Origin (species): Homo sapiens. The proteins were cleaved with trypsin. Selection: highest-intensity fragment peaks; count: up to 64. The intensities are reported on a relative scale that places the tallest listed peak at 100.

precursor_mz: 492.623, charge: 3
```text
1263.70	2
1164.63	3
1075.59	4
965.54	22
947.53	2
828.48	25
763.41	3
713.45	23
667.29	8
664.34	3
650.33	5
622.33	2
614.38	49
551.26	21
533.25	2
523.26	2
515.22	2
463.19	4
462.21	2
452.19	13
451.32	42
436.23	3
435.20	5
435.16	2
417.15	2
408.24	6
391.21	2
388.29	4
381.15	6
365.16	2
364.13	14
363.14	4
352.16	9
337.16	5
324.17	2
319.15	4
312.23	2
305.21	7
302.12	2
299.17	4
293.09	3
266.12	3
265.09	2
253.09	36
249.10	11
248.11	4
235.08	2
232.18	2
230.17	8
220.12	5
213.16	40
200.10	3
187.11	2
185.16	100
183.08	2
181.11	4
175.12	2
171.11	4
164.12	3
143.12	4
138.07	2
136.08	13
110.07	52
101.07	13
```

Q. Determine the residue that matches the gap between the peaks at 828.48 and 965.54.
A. Gap: 137.06 | Match: histidine (H) | Residue mass: 137.06

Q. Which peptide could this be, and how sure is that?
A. VLVAQHDVYK[TMTpro]
Confidence: 0.99
Could also be: n/a

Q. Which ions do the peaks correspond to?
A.
451.32 → y1
614.38 → y2
713.45 → y3
828.48 → y4
965.54 → y5
1164.63 → y7
1263.70 → y8
213.16 → b2
312.23 → b3
763.41 → b7
947.53 → y5-H2O
1075.59 → y6-H2O
185.16 → a2
143.12 → int VA-CO
171.11 → int VA
200.10 → int AQ
253.09 → int HD
266.12 → int QH
299.17 → int VAQ
337.16 → int AQH
352.16 → int HDV
381.15 → int QHD
436.23 → int VAQH
452.19 → int AQHD
515.22 → int HDVY
101.07 → imm(Q)
110.07 → imm(H)
136.08 → imm(Y)
305.21 → cleaved tag

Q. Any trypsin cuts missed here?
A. None.

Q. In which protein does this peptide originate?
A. Electron transfer flavoprotein subunit alpha, mitochondrial (ETFA, P13804), residues 76 to 85.

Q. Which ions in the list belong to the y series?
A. y1, y2, y3, y4, y5, y7 and y8.